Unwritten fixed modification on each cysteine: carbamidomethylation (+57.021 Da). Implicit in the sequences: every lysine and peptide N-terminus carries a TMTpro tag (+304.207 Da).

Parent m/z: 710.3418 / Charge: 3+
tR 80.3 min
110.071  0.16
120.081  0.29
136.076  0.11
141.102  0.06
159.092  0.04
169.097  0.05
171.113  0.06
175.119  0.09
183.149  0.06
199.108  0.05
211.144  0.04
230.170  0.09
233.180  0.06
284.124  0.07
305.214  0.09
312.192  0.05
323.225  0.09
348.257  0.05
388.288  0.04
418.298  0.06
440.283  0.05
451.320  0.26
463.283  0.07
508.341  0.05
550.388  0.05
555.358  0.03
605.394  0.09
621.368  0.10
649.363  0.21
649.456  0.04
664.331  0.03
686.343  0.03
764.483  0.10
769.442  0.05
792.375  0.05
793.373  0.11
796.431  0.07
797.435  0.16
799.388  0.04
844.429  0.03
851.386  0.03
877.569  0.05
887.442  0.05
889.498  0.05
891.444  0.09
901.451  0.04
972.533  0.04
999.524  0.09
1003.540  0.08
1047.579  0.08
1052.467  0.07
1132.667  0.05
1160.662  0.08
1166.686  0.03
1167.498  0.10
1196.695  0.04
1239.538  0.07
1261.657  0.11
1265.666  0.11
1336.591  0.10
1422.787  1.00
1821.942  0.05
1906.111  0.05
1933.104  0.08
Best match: TGWFPADCVEEVQMR
Certainty: 90%
PTMs: only the fixed ones
Molecular formula: C87[13C]7H142N22[15N]2O28S2
Calculated mass: 2128.0042 Da
Bonds covered: 4 of 14
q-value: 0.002
Protein: SH3 and multiple ankyrin repeat domains protein 3 (Shank3, Q9JLU4)
Protein's organism: Rattus norvegicus
Order taken from the database: T1-G2, P5-M14
Ions assigned:
mz,ion
120.081,immonium F
159.092,immonium W
175.119,y(1)
305.214,intact tag
463.283,b(2)
621.368,a(3)
649.363,b(3)
796.431,b(4)

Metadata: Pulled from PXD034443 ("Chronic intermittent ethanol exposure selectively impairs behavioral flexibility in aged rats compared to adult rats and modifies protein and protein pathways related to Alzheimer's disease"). Sample from Rattus norvegicus. Sample conditions: material: hippocampus; time: aged (70 weeks old at start); tmt mix: ethanol gavage and water gavage rats; fraction: 23. Cleaved with trypsin. Spectra from Q Exactive HF.